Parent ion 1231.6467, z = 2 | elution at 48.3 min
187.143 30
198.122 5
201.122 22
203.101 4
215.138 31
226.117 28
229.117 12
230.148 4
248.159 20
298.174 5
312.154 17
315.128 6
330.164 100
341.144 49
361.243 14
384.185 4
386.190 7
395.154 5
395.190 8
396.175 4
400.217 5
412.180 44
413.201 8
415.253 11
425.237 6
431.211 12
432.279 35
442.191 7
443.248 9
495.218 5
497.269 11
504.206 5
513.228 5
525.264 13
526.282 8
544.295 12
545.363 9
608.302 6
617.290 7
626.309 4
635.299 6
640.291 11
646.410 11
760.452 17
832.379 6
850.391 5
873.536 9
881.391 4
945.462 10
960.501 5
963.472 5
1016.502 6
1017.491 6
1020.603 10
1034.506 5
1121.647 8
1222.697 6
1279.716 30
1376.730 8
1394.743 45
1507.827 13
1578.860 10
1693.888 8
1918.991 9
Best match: TLDITPQDALN(deam)GTTFLNTIALTK
Confidence: confident, 99%
Mods: deamidation on N11 | Formula: C109H180N26O38 | Intensity explained: 82% | Protein: Dihydropteroate synthase (Fjoh_3497, A5FE55) | Residues: 227-249 | Organism: Flavobacterium johnsoniae | Precursor neutral mass: 2461.279 Da | Order not shown by the fragments: T1-L2, P6-Q7, T22-K23
Ions assigned: 187.143: a2; 198.122: int. PQ-28; 201.122: int. LD-28; 203.101: int. TT; 215.138: b2; 226.117: int. PQ; 229.117: int. LD; 230.148: y2-18; 248.159: y2; 312.154: b3-18; 315.128: int. QDA; 330.164: b3; 341.144: int. PQD; 361.243: y3; 400.217: int. NTIA; 412.180: int. PQDA; 415.253: y4-17; 425.237: b4-18; 432.279: y4; 442.191: int. TPQD; 443.248: b4; 525.264: int. PQDAL; 526.282: b5-18; 544.295: b5; 545.363: y5; 640.291: int. PQDALN(deam); 646.410: y6; 760.452: y7; 873.536: y8; 1020.603: y9; 1121.647: y10; 1222.697: y11; 1279.716: y12; 1376.730: y13-18; 1394.743: y13; 1507.827: y14; 1578.860: y15; 1693.888: y16; 1918.991: y18

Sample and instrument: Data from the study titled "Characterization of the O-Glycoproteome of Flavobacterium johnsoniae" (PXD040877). Species of origin: Flavobacterium johnsoniae UW101. Experimental condition: strain: UW101; material: soluble fraction; extract: SDS-PAGE gel bands, trypsin digest. Digestion of the proteins employed trypsin. Mass spectrometer used: Orbitrap Fusion Lumos.